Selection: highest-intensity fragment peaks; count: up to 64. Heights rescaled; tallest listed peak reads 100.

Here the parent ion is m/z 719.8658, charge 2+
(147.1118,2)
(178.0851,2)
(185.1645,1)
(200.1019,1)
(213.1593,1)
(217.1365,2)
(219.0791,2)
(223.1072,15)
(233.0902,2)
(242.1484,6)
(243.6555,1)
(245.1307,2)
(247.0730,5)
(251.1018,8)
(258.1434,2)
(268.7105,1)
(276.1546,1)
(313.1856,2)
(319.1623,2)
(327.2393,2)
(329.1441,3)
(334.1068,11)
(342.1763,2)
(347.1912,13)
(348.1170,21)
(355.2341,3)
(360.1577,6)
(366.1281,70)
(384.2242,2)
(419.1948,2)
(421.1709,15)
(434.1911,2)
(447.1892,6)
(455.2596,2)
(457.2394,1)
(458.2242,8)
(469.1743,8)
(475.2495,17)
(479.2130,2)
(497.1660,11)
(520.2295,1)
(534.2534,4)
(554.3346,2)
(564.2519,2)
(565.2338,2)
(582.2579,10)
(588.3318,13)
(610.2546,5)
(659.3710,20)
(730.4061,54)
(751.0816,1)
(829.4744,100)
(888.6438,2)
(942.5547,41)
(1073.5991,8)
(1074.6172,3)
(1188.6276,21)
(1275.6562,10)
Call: YSDMIVAAIQAEK
Reliability: almost certain, 99%
Monoisotopic mass: 1437.7174 Da
Backbone bonds with an ion: 12 of 12
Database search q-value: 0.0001
Protein: Histone H1.0 (H1-0, P07305)
Peak identities:
(147.1118,2) [y1]
(178.0851,2) [unknown]
(185.1645,1) [internal IV-CO]
(200.1019,1) [internal QA]
(213.1593,1) [internal IV]
(217.1365,2) [internal MI-CO]
(219.0791,2) [internal DM-CO]
(223.1072,15) [a2]
(233.0902,2) [b2-H2O]
(242.1484,6) [internal IQ]
(243.6555,1) [unknown]
(245.1307,2) [internal MI]
(247.0730,5) [internal DM]
(251.1018,8) [b2]
(258.1434,2) [y2-H2O]
(268.7105,1) [unknown]
(276.1546,1) [y2]
(313.1856,2) [internal AIQ]
(319.1623,2) [unknown]
(327.2393,2) [unknown]
(329.1441,3) [internal QAE]
(334.1068,11) [internal SDM]
(342.1763,2) [unknown]
(347.1912,13) [y3]
(348.1170,21) [b3-H2O]
(355.2341,3) [internal IVAA]
(360.1577,6) [internal DMI]
(366.1281,70) [b3]
(384.2242,2) [internal AAIQ]
(419.1948,2) [unknown]
(421.1709,15) [unknown]
(434.1911,2) [unknown]
(447.1892,6) [internal SDMI]
(455.2596,2) [unknown]
(457.2394,1) [y4-H2O]
(458.2242,8) [y4-NH3]
(469.1743,8) [a4]
(475.2495,17) [y4]
(479.2130,2) [unknown]
(497.1660,11) [b4]
(520.2295,1) [unknown]
(534.2534,4) [unknown]
(554.3346,2) [unknown]
(564.2519,2) [unknown]
(565.2338,2) [unknown]
(582.2579,10) [a5]
(588.3318,13) [y5]
(610.2546,5) [b5]
(659.3710,20) [y6]
(730.4061,54) [y7]
(751.0816,1) [unknown]
(829.4744,100) [y8]
(888.6438,2) [unknown]
(942.5547,41) [y9]
(1073.5991,8) [y10]
(1074.6172,3) [unknown]
(1188.6276,21) [y11]
(1275.6562,10) [y12]

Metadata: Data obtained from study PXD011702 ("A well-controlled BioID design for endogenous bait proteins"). Sample species: Homo sapiens. Sample details: strain: HCT116; material: cells; treatment: doxorubicin and biotin; dose: doxorubicin 1 µM; biotin 50 µM; time: 24 h; medium: McCoy's 5A with dialyzed FBS; extract: streptavidin enrichment of biotinylated proteins. Peptides were produced with trypsin as the protease. Instrument = Q Exactive. Fragment m/z values are singly charged equivalents where a charge could be assigned, and as recorded otherwise.